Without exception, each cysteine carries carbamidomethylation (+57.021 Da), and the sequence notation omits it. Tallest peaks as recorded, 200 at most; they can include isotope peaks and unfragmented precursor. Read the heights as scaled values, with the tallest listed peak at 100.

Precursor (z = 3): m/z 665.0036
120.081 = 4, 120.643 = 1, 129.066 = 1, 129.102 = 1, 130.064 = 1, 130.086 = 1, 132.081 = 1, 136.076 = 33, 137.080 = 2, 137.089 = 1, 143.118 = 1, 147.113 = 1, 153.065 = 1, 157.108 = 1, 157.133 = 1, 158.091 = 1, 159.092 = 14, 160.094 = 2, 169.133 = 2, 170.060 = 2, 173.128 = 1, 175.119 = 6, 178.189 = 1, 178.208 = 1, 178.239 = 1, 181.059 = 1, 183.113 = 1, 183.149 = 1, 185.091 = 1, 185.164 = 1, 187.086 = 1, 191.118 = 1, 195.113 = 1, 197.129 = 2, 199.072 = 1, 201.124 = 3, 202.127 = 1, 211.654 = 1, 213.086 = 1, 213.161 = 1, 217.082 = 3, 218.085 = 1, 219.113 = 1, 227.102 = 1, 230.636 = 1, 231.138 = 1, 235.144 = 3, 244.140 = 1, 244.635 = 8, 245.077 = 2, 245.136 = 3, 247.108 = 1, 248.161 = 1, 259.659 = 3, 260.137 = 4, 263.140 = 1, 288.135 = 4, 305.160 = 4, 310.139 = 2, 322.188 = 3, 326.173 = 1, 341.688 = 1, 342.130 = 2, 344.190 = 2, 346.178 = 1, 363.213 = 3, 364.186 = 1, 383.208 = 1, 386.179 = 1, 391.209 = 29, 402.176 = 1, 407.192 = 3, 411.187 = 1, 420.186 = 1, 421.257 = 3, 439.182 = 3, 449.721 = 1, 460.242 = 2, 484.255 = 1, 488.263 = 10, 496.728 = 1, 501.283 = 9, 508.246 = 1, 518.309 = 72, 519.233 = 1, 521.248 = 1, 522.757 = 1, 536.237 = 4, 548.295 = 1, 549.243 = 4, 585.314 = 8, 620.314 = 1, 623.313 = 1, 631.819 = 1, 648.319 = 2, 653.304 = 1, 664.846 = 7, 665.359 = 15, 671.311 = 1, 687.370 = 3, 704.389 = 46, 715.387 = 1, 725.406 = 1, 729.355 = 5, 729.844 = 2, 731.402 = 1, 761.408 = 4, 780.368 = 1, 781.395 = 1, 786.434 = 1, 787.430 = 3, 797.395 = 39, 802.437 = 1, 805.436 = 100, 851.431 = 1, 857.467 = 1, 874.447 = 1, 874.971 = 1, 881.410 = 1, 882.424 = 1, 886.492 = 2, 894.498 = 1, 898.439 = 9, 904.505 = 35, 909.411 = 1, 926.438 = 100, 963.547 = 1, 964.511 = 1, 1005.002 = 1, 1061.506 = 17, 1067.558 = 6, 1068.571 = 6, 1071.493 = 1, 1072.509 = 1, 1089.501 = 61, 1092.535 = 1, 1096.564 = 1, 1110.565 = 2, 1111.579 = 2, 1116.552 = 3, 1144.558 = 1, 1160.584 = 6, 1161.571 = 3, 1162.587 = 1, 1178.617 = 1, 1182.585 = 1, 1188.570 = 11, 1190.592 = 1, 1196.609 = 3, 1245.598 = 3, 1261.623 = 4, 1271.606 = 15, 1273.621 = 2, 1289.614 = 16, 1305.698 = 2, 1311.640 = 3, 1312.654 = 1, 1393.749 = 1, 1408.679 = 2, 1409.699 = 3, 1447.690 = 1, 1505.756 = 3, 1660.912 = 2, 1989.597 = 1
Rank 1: RSFPPPDEYVTWPVFR [99%]
PTMs: none
Elemental formula: C96H133N23O24
Error: -0.2 ppm
Intensity explained: 84%
Bonds covered: 14 of 15
Neutral mass: 1991.989 Da
Order not shown by the fragments: R1-S2
Matched peaks:
120.081 Imm-F
136.076 Imm-Y
137.080 Imm-Y M+1
157.108 y1-18
158.091 y1-17
159.092 Imm-W
160.094 Imm-W M+1
169.133 int PV-28
173.128 int VT-28
175.119 y1
183.113 int VT-18
185.091 int PD-28
195.113 int PP
197.129 int PV
201.124 int VT
202.127 int VT M+1
213.086 int PD
217.082 int DE-28
218.085 int DE-28 M+1
235.144 int YV-28
244.140 b2
244.635 b4^2
245.077 int DE
245.136 b4^2 M+1
259.659 y4^2
263.140 int YV
288.135 int TW
305.160 y2-17
310.139 int PPD
322.188 y2
341.688 b6^2
342.130 int PDE
346.178 int YVT-18
363.213 a3
364.186 int YVT
383.208 int WPV
391.209 b3
407.192 int PPPD
421.257 y3
439.182 int PPDE
484.255 int VTWP
488.263 b4
501.283 y4-17
518.309 y4
536.237 int PPPDE
585.314 b5
704.389 y5
729.844 b12-17^2
780.368 b7-17
787.430 y6-18
797.395 b7
805.436 y6
886.492 y7-18
898.439 a8
904.505 y7
909.411 b8-17
926.438 b8
1061.506 a9
1071.493 b9-18
1089.501 b9
1188.570 b10
1196.609 y9
1261.623 a11
1271.606 b11-18
1289.614 b11
1311.640 y10
1312.654 y10 M+1
1408.679 y11
1505.756 y12

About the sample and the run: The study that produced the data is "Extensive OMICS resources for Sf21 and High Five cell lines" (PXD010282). Species listed for the study: Spodoptera frugiperda and Trichoplusia ni. The proteins were cleaved with trypsin. The peak lists were processed by MaxQuant, which moves fragments of known charge to their 1+ m/z.